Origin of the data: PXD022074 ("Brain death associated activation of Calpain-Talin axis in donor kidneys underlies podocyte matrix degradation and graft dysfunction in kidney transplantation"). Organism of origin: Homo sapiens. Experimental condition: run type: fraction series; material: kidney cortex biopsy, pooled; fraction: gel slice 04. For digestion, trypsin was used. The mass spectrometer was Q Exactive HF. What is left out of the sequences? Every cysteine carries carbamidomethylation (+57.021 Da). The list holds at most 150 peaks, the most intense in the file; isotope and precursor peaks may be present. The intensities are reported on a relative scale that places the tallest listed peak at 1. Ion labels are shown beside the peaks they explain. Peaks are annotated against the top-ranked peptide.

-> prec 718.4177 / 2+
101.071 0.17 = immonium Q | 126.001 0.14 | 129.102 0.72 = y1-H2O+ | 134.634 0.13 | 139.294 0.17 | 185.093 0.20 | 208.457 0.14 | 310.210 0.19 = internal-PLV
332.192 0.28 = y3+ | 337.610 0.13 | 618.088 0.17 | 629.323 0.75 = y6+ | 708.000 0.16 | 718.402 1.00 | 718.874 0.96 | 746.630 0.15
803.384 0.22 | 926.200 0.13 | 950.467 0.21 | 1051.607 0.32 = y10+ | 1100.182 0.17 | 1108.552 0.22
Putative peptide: KANAPLVIPAEGQK, probability 0.60